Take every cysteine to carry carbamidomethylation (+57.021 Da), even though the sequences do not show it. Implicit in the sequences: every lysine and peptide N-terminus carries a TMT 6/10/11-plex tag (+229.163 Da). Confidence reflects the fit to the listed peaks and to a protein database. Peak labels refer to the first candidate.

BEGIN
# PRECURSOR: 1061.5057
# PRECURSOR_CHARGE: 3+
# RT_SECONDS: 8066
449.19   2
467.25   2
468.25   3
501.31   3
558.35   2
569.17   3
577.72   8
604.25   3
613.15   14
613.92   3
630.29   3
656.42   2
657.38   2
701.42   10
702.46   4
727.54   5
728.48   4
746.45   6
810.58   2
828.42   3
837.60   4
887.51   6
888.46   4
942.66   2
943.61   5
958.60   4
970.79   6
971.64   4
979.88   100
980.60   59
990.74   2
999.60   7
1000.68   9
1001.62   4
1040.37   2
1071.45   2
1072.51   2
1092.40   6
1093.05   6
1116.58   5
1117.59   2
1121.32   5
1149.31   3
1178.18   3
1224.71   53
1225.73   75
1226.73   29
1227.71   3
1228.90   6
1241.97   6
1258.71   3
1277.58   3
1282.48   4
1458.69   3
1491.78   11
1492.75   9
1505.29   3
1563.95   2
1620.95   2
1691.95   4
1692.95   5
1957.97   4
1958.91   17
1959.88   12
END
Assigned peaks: 501.31 -> y3 +YYR; 630.29 -> y4 +E; 701.42 -> y5 +A; 887.51 -> y6 +W; 958.60 -> y7 +A; 1116.58 -> y9 +SA; 1491.78 -> y12 +PDY; 746.45 -> y12++; 1958.91 -> y17; 979.88 -> y17++; 1121.32 -> y21++; 1178.18 -> y23++ +GG; 656.42 -> b4; 727.54 -> b5 +A; 828.42 -> b6 +T; 942.66 -> b8 +GG; 999.60 -> b9 +G; 1224.71 -> b12 +PGA; 613.15 -> b12++; 1691.95 -> b17; 810.58 -> b6-H2O; 837.60 -> b17-H2O++; 943.61 -> b19-H2O++; 702.46 -> y5 isotope; 888.46 -> y6 isotope; 1117.59 -> y9 isotope; 1492.75 -> y12 isotope; 1959.88 -> y17 isotope
Peptide candidates: {"QAQVATGGGPGAPPGSQ[Deamidated]PDYSAAWAEYYR": "65%", "Q[Deamidated]AQVATGGGPGAPPGSQPDYSAAWAEYYR": "20%", "QAQ[Deamidated]VATGGGPGAPPGSQPDYSAAWAEYYR": "5%"}
Protein's organism: Homo sapiens

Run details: Organism: Homo sapiens. Conditions of this sample: run type: fraction series; strain: Jurkat; material: cells; health: T-cell acute lymphoblastic leukemia cell line; time: 4 hours; tmt channels: vehicle (DMSO) x3, ALV1 1 µM, ALV2 1 µM; fraction: 16. Digestion was done with trypsin. Acquisition: CID on Orbitrap Fusion Lumos. Low-resolution MS/MS; allow 0.5 m/z on fragment masses.